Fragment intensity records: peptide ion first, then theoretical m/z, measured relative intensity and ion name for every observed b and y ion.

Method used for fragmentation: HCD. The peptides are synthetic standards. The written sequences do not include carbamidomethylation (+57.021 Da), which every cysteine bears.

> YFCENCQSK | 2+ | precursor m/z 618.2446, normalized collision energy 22
147.113 50 [y1], 234.145 110 [y2], 311.139 569 [b2], 362.203 40 [y3], 463.179 559 [y7^2], 471.170 200 [b3], 522.234 70 [y4], 536.713 360 [y8^2], 600.212 60 [b4], 636.277 190 [y5],
714.255 30 [b5], 765.320 280 [y6], 874.286 10 [b6], 925.350 999 [y7], 1002.344 20 [b7], 1072.419 80 [y8], 1089.376 10 [b8]

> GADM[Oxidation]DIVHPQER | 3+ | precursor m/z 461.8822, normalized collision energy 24
129.066 240 [b2], 175.119 20 [y1], 244.093 90 [b3], 265.140 100 [y4^2], 333.670 90 [y5^2], 383.204 100 [y6^2], 391.128 20 [b4], 432.220 20 [y3], 439.746 120 [y7^2], 497.259 410 [y8^2],
529.273 350 [y4], 570.777 330 [y9^2], 628.290 999 [y10^2], 666.332 160 [y5], 765.400 80 [y6], 878.484 10 [y7], 993.511 20 [y8]

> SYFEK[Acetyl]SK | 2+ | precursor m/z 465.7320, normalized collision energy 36
147.113 160 [y1], 234.145 360 [y2], 251.103 220 [b2], 404.250 869 [y3], 533.293 470 [y4], 680.361 999 [y5], 843.425 40 [y6]

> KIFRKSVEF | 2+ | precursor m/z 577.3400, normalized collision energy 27
166.086 70 [y1], 242.186 40 [b2], 295.129 50 [y2], 394.197 20 [y3], 430.279 140 [b7^2], 456.751 20 [y7^2], 494.801 999 [b8^2], 513.293 130 [y8^2], 545.356 20 [b4], 609.324 20 [y5],
673.451 50 [b5], 760.483 40 [b6], 765.425 40 [y6], 859.551 200 [b7], 912.494 340 [y7], 988.594 60 [b8], 1025.578 200 [y8]

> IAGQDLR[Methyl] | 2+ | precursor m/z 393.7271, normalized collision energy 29
185.128 230 [b2], 189.135 120 [y1], 242.150 20 [b3], 273.156 10 [y4^2], 302.219 240 [y2], 417.246 120 [y3], 545.304 70 [y4], 602.326 999 [y5], 673.363 949 [y6]

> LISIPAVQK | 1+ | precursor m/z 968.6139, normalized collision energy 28
227.175 40 [b2], 275.171 50 [y2], 314.207 100 [b3], 374.240 60 [y3], 427.292 20 [b4], 445.277 20 [y4], 542.330 999 [y5], 595.381 20 [b6], 655.414 60 [y6], 694.450 10 [b7],
742.446 120 [y7]